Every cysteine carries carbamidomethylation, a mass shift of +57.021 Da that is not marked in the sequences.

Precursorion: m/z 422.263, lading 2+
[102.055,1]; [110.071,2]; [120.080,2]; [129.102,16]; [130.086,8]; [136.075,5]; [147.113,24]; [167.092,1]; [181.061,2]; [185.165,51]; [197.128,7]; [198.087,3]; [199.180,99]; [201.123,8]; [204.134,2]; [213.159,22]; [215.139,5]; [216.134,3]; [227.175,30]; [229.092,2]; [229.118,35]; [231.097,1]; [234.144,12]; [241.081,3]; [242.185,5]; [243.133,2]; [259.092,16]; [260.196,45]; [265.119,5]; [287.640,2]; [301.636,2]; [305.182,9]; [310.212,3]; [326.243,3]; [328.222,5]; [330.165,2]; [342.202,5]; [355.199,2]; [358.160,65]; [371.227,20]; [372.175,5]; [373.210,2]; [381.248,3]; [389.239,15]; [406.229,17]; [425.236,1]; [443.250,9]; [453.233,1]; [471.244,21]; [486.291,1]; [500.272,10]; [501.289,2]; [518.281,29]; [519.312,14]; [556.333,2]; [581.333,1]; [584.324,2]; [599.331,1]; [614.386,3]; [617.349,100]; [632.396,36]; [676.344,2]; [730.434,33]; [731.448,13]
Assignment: LLVEEIK
Match probability: 0.50
Alternative assignments: LLVEELK 0.50
Neutral mass: 842.511 Da
Marked peaks for the first candidate: E immonium 102.055, y1-H2O 129.102, y1-NH3 130.086, y1 147.113, internal-LV-CO 185.165, a2 199.180, internal-VE-CO 201.123, internal-LV 213.159, internal-EI-CO 215.139, b2 227.175, internal-VE 229.118, internal-EE-CO 231.097, internal-EE-H2O 241.081, y2-H2O 242.185, internal-EI 243.133, internal-EE 259.092, y2 260.196, b3 326.243, internal-LVE 342.202, internal-VEE 358.160, y3-H2O 371.227, internal-EEI 372.175, y3 389.239, internal-LVEE 471.244, y4-H2O 500.272, y4 518.281, a5 556.333, b5 584.324, y5 617.349, y6 730.434

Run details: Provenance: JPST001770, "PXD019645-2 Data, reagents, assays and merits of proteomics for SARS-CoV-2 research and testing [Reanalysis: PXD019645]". The protease here was trypsin. Spectrometer: Orbitrap Fusion Lumos.